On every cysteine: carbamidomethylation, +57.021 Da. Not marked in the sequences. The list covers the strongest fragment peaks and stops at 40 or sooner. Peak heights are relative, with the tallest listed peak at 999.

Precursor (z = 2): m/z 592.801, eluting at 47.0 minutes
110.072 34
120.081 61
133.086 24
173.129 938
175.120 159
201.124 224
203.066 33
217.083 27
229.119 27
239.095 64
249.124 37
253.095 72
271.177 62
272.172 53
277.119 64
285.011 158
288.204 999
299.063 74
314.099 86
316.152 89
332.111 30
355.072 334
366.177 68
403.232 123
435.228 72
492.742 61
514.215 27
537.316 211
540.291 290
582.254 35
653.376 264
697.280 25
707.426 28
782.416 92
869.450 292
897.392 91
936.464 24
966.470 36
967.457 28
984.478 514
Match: SLDSELHDLR (0.99)
PTMs: none; Monoisotopic mass: 1183.5833 Da; Explained intensity: 80%; From protein: Thyroid receptor-interacting protein 11 (TRIP11, Q15643); Position in protein: 464-473; Taxon: Homo sapiens; Neutral mass: 1183.587 Da; Residues whose order the peaks leave open: S1-L2
Peaks accounted for: 110.07 [imm. H] | 173.13 [a2] | 175.12 [y1] | 201.12 [b2] | 203.07 [internal DS] | 217.08 [internal SE] | 229.12 [internal LD] | 253.10 [internal HD] | 271.18 [y2-NH3] | 288.20 [y2] | 314.10 [internal DSE-H2O] | 316.15 [b3] | 332.11 [internal DSE] | 366.18 [internal LHD] | 403.23 [y3] | 435.23 [y7^2] | 492.74 [y8^2] | 514.22 [b5-H2O] | 540.29 [y4] | 653.38 [y5] | 782.42 [y6] | 869.45 [y7] | 897.39 [b8] | 966.47 [y8-H2O] | 967.46 [y8-NH3] | 984.48 [y8]

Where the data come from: In terms of species, the sample is from Homo sapiens. Fragmentation = HCD.